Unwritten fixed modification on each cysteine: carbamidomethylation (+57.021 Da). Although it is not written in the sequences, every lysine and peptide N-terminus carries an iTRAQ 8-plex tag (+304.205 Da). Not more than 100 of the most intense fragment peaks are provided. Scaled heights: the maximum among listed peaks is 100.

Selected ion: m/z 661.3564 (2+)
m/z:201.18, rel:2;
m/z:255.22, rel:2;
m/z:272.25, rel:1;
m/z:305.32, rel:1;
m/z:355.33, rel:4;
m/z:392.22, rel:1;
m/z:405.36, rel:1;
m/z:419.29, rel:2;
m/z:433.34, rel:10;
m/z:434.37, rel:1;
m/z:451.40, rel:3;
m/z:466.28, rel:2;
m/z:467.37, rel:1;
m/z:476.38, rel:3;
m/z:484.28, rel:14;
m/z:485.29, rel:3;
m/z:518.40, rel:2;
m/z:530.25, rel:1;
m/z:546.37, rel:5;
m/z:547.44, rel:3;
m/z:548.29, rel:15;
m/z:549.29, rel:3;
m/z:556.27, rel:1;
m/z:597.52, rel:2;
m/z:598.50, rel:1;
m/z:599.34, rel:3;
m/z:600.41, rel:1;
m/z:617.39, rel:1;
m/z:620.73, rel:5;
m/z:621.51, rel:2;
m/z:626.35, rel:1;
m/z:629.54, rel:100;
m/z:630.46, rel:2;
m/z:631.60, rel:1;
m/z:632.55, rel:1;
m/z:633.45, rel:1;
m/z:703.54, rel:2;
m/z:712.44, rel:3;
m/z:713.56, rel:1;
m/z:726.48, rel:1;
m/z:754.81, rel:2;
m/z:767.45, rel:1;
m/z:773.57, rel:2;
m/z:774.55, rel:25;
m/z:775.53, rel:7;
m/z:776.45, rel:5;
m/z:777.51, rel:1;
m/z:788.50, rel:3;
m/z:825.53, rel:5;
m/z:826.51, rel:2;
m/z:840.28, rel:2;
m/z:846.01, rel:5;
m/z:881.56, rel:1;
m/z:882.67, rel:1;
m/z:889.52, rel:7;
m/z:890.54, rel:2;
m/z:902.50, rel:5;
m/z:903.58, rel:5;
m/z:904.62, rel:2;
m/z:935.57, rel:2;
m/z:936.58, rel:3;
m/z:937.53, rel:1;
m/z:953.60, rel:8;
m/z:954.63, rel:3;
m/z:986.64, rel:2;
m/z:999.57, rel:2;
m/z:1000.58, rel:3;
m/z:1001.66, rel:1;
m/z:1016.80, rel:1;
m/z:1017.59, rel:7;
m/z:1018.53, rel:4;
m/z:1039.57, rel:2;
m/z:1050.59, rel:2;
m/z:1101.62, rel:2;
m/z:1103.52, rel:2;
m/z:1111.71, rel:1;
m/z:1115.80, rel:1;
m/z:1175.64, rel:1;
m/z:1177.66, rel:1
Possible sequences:
1. QLLDEM(+15.99)PR (high)
Formula: C49[13C]7H96N15[15N]O18S
Precursor error: -2.4 ppm
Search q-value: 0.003
Protein match: Bridging integrator 3 (Bin3, Q68FW8)
Measured neutral mass: 1320.698 Da
Order taken from the database: L3-D4, M6-R8
Peaks accounted for:
* 774.55 = b4
* 548.29 = y4
* 433.34 = b1
* 775.53 = b4+i
* 889.52 = y7
* 546.37 = b2
* 903.58 = b5
* 549.29 = y4+i
* 419.29 = y3
* 890.54 = y7+i
* 518.40 = a2
* 904.62 = b5+i
* 434.37 = b1+i

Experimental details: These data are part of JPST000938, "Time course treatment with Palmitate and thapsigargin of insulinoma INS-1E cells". The biological material was derived from Rattus rattus. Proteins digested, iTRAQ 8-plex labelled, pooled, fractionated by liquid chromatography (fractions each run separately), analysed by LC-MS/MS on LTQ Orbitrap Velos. Sample conditions: material: INS-1E insulinoma cells; strain: INS-1E. Protein cleavage by trypsin. Fragmentation: CID; instrument: LTQ Orbitrap Velos. MS2 resolution: low (0.5 m/z tolerance).